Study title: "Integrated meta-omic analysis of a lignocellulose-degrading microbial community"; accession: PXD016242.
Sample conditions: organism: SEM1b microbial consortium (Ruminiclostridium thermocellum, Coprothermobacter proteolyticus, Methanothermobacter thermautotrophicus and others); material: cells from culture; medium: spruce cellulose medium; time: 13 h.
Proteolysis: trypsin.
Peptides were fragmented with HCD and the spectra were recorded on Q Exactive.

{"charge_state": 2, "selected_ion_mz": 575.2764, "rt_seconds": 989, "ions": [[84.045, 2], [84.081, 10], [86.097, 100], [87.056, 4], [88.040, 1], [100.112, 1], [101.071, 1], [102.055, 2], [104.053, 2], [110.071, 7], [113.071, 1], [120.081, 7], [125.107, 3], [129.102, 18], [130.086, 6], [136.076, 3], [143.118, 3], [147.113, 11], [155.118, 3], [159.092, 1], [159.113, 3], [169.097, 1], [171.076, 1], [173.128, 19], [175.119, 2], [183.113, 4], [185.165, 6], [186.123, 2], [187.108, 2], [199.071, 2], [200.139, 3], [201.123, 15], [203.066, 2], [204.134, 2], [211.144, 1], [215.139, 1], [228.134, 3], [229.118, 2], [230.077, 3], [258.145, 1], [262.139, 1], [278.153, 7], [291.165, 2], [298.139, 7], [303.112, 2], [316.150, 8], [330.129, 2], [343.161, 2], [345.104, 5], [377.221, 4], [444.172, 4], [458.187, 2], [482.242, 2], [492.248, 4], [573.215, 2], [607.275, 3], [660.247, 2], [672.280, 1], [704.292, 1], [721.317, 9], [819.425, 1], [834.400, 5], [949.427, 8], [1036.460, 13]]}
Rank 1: LSDLNDDVMK
Certainty: 0.75
Other contenders: ISDLNDDVMK (0.25)
The sequence fits with Ile and with Leu.
Observed mass: 1148.538 Da
Peaks accounted for (top candidate): 84.081: imm(K-NH3), 86.097: imm(L/I), 87.056: imm(N), 88.040: imm(D), 104.053: imm(M), 129.102: y1-H2O, 130.086: y1-NH3, 147.113: y1, 173.128: a2, 183.113: b2-H2O, 200.139: internal LN-CO, 201.123: b2, 203.066: internal SD, 228.134: internal LN, 229.118: internal DL, 230.077: internal ND, 278.153: y2, 298.139: b3-H2O, 316.150: b3, 330.129: internal DDV, 343.161: internal DLN, 345.104: internal NDD, 377.221: y3, 444.172: internal NDDV, 458.187: internal DLND, 492.248: y4, 607.275: y5, 704.292: y6-NH3, 721.317: y6, 834.400: y7, 949.427: y8, 1036.460: y9